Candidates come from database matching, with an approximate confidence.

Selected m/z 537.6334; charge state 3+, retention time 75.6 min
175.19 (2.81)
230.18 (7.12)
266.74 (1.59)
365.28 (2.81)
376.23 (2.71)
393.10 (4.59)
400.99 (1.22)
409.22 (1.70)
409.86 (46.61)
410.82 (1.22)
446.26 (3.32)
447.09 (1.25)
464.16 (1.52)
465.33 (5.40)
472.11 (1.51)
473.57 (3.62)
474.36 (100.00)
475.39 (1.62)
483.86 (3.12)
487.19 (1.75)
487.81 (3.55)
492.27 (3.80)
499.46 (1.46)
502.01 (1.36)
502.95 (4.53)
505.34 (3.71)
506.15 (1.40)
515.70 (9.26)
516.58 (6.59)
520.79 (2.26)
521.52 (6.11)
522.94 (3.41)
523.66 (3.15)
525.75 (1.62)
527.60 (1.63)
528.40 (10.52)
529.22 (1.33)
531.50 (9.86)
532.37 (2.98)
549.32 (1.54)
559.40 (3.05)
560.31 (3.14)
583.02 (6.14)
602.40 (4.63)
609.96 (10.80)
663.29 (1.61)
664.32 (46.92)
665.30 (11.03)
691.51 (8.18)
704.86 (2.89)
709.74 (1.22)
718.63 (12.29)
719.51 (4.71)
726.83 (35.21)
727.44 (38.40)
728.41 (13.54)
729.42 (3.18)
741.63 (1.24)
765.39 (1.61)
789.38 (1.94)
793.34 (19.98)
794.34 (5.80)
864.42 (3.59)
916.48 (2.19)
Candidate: [TMT6plex]-YVGDEAQSK[TMT6plex]R
Confidence: 0.99
PTMs: a TMT 6/10/11-plex tag on the N-terminus and a TMT 6/10/11-plex tag on K9 | Theoretical neutral mass: 1609.8830 Da | Error: -2.8 ppm | Matched intensity: 53% | Bond coverage: 6 of 9 | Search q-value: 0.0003 | Specificity: one end was not made by the enzyme | Residues whose order the peaks leave open: G3-D4, Q7-K9
Interpreted peaks: {"175.19": "y1", "409.86": "y5++", "474.36": "y6++", "560.31": "y8++", "609.96": "y9++", "393.10": "b1", "492.27": "b2", "664.32": "b4", "793.34": "b5", "864.42": "b6", "718.63": "b9++", "602.40": "y3-NH3", "665.30": "b4 M+1", "794.34": "b5 M+1"}

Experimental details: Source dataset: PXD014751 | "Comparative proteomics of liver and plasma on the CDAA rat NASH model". This sample is of Rattus norvegicus origin. Proteins were cut into peptides with trypsin. Peptides were fragmented with CID and the spectra were recorded on Orbitrap Fusion Lumos. Fragment masses are of low resolution, good to about 0.5 m/z.